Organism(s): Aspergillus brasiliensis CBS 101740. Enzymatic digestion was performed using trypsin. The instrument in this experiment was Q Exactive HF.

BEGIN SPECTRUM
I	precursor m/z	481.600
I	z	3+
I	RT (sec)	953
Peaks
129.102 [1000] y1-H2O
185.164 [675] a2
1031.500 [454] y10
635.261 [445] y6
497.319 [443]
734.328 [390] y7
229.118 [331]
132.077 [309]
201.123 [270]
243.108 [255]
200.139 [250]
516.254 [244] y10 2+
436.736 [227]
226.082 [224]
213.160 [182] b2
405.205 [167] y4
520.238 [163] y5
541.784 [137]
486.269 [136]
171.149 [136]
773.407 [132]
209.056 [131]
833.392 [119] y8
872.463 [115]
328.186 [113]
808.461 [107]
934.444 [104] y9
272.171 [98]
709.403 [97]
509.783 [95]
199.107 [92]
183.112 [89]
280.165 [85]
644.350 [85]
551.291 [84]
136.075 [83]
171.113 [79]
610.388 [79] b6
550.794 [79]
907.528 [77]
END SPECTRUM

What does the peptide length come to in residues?
Residue count: 14.

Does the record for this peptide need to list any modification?
No modification to report.

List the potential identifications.
LVAKPTVVDDNGSK
Estimated probability: 99%

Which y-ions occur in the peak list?
y4, y5, y6, y7, y8, y9 and y10.

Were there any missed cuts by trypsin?
None.